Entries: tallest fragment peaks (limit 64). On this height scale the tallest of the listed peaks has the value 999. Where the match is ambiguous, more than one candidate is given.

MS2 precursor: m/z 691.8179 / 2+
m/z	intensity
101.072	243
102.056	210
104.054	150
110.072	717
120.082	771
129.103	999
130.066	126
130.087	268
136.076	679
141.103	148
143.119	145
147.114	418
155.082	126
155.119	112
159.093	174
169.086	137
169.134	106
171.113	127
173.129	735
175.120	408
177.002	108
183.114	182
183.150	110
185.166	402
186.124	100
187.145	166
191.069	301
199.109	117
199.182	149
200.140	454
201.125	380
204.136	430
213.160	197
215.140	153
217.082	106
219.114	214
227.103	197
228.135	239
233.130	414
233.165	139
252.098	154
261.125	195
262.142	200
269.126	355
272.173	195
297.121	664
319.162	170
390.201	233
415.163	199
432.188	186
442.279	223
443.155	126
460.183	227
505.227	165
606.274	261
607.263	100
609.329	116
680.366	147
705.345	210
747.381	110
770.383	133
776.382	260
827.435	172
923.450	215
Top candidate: [Formyl]-GNPYFAVTDADGK
Confidence in the match: 85%
Competing matches: none close
Mods: formylation on the N-terminus
Formula: C61H87N15O22
Monoisotopic mass: 1381.6150 Da
Precursor error: +4.5 ppm
Matched intensity: 41%
Backbone bonds with an ion: 10 of 12
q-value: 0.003
Neutral mass: 1381.621 Da
Residues whose order the peaks leave open: G1-P3
Labelled peaks: y1-18 129.103, immonium F 120.082, immonium Y 136.076, b3 297.121, y2 204.136, y1 147.114, a3 269.126, y1-17 130.087, y6 606.274, y8 776.382, y4 390.201, b4 460.183, y9 923.450, y7 705.345, a4 432.188, y3 319.162, y5 505.227, b4-17 443.155, y2-18 186.124

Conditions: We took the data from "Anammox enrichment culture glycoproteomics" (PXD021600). The study covers Candidatus Kuenenia stuttgartensis and Candidatus Brocadia sapporoensis. The study characterises the surface-layer protein glycosylation of anammox bacteria, mainly Ca. Kuenenia stuttgartiensis, using a new untargeted glycoproteomics approach that bins glycan masses from high-resolution shotgun proteomics data. Enrichment culture biomass and a gel-isolated putative surface-layer protein of Ca. Brocadia sapporoensis were analysed. Experimental condition: material: enrichment culture biomass. Protein digestion was performed with trypsin. Instrument and fragmentation method: Q Exactive, HCD.